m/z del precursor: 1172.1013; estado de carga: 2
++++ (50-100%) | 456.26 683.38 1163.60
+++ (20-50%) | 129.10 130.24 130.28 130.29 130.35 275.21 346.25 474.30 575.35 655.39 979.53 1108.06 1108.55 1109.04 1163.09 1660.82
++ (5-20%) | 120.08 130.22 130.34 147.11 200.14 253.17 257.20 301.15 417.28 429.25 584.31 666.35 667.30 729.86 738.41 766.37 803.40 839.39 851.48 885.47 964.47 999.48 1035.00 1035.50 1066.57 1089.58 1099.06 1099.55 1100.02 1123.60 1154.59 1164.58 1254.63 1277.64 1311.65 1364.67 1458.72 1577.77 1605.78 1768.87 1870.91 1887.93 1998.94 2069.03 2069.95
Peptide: LRADQVPAQSGMGFFYTGAAKK (prob. 99%)
Chemical formula: C105H163N29O30S | Calculated mass: 2342.1841 Da | Precursor mass error: +1.7 ppm | From protein: glycine--tRNA ligase (Amuc_1774, B2UMN6) | Neutral mass: 2342.188 Da
Peak labels:
120.08: immonium F
129.10: y1-H2O+
147.11: y1+
200.14: AK internal
253.17: b2-NH3+
257.20: y2-H2O+
275.21: y2+
301.15: TGAA internal
346.25: y3+
417.28: y4+
456.26: b4+
474.30: y5+
575.35: y6+
584.31: b5+
655.39: a6+
666.35: b6-NH3+
683.38: b6+
729.86: b14++
738.41: y7+
803.40: b15++
851.48: b8+
979.53: b9+
999.48: b19++
1035.00: b20++
1035.50: b20++ isotope
1066.57: b10+
1089.58: y10+
1099.06: b21++
1099.55: b21++ isotope
1163.09: parent-H2O++
1163.60: parent-NH3++
1254.63: b12+
1277.64: y12+
1311.65: b13+
1364.67: y13+
1458.72: b14+
1605.78: b15+
1660.82: y16+
1768.87: b16+
1870.91: y18-NH3+
1887.93: y18+

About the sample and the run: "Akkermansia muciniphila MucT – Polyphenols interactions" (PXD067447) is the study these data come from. Species sampled: Akkermansia muciniphila ATCC BAA-835. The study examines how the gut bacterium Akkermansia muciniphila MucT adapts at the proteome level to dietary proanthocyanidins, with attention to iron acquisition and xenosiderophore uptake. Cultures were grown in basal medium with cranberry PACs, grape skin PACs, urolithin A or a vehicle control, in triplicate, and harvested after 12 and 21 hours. The sample: strain: MucT (ATCC BAA-835); material: cells; medium: basal medium; treatment: vehicle control; time: 12 h. Digestion: trypsin. Measured on Orbitrap Exploris 480 (HCD).